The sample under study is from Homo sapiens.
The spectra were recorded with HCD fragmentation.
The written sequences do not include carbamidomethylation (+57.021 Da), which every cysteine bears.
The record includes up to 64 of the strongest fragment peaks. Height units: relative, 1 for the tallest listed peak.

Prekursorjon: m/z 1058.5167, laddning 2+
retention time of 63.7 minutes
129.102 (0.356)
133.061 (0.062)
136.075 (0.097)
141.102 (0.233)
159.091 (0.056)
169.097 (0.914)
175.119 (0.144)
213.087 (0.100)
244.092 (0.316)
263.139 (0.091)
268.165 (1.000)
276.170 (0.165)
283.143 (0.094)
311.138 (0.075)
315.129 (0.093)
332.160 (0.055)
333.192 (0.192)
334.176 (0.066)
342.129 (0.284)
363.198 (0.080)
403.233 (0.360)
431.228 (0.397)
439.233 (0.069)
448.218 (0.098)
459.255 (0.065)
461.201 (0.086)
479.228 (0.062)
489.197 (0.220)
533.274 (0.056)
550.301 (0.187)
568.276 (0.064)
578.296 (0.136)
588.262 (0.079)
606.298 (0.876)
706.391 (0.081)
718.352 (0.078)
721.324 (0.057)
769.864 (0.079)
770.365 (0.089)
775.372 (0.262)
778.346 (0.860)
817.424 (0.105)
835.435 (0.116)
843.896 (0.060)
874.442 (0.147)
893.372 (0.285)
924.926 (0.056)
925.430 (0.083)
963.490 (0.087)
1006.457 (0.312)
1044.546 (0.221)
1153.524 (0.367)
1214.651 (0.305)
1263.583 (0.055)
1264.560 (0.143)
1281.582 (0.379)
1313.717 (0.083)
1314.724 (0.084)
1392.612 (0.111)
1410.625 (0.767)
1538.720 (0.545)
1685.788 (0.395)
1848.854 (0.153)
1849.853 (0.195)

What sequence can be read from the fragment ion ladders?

The precursor at m/z 1058.5167 with charge 2+ has a neutral mass of 2115.019 Da.

y ladder from the C-terminus, baseline water + proton = 19.018:
y1 175.119: +156.101 = R
y3 363.198: +188.079 = possibly G + M, or S + T
y5 606.298: +243.100 = possibly D + Q, or E + N, or G + W
y6 721.324: +115.026 = D
y7 778.346: +57.022 = G
y8 893.372: +115.026 = D
y9 1006.457: +113.085 = L/I
y10 1153.524: +147.067 = F
y11 1281.582: +128.058 = Q
y12 1410.625: +129.043 = E
y13 1538.720: +128.095 = K
y14 1685.788: +147.068 = F
y15 1848.854: +163.066 = Y
From: last y ion; to: whole peptide (MH+); difference: 267.17 = unidentified residues

Series: b; read from: N-terminus; start: a proton (1.007):
b2 169.097: +168.090 = possibly A + P
b3 268.165: +99.068 = V
b4 431.228: +163.063 = Y
b5 578.296: +147.068 = F
b6 706.391: +128.095 = K
b7 835.435: +129.044 = E
b8 963.490: +128.055 = Q

Partial sequence: (168.090 Da)VYFKEQFLDGD(243.100 Da)(188.079 Da)R. L is written for L/I.

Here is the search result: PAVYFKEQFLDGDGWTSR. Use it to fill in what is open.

PA weighs 168.090, for the gap of 168.090.
GW weighs 243.101, for the gap of 243.100.
TS weighs 188.080, for the gap of 188.079.
Peptide mass: 2115.006 Da (calculated).

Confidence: 0.90
Marked peaks:
  175.119 y1
  363.198 y3
  606.298 y5
  721.324 y6
  778.346 y7
  893.372 y8
  1006.457 y9
  1153.524 y10
  1281.582 y11
  1410.625 y12
  1538.720 y13
  769.864 y13²⁺
  1685.788 y14
  1848.854 y15
  924.926 y15²⁺
  169.097 b2
  268.165 b3
  431.228 b4
  578.296 b5
  706.391 b6
  835.435 b7
  963.490 b8
  1263.583 y11-H2O
  1264.560 y11-NH3
  1392.612 y12-H2O
  817.424 b7-H2O
  775.372 b14-H2O²⁺
  141.102 a2
  403.233 a4
  550.301 a5
  263.139 internal VY
  276.170 internal FK
  283.143 internal YF-CO
  311.138 internal YF
  334.176 internal AVY
  439.233 internal YFK
  533.274 internal FKEQ
  568.276 internal YFKE
  136.075 imm. Y
  159.091 imm. W
  770.365 y13²⁺ M+1
  925.430 y15²⁺ M+1
  1849.853 y15 M+1